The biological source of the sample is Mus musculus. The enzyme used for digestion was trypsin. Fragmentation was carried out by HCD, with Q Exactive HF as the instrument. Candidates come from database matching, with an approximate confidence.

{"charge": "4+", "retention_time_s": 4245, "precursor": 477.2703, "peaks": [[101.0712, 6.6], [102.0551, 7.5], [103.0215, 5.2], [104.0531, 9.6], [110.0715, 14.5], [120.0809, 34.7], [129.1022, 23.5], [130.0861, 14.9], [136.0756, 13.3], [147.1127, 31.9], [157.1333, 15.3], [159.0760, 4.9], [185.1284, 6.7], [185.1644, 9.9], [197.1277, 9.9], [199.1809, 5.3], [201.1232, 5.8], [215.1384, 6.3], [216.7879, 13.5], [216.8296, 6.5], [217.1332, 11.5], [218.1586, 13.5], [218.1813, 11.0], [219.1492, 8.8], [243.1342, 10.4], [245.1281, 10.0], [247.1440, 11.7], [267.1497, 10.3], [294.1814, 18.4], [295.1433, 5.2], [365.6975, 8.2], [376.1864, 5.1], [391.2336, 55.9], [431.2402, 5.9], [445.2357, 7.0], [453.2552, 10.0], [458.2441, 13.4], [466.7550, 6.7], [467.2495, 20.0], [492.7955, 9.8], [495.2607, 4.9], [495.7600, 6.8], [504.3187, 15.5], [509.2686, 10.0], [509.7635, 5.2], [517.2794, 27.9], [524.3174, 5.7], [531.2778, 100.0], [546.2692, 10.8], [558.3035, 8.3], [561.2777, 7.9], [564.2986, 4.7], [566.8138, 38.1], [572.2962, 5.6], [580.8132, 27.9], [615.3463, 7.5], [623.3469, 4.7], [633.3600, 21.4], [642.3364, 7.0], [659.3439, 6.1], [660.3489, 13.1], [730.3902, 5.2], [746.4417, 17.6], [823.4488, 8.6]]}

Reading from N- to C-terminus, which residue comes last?
Lysine [K].

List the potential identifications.
1. YRRVAEGTQVLELPFK (confident)

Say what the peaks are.
| m/z | ion |
|---|---|
| 101.0712 | Q immonium |
| 102.0551 | E immonium |
| 120.0809 | F immonium |
| 129.1022 | y1-H2O |
| 130.0861 | y1-NH3 |
| 136.0756 | Y immonium |
| 147.1127 | y1 |
| 159.0760 | int(GT) |
| 215.1384 | int(LE-CO) |
| 217.1332 | int(PF-CO) |
| 243.1342 | int(LE) |
| 245.1281 | int(PF) |
| 294.1814 | y2 |
| 391.2336 | y3 |
| 458.2441 | b8-H2O++ |
| 467.2495 | b8++ |
| 504.3187 | y4 |
| 531.2778 | b9++ |
| 572.2962 | b10-NH3++ |
| 580.8132 | b10++ |
| 615.3463 | y5-H2O |
| 633.3600 | y5 |
| 746.4417 | y6 |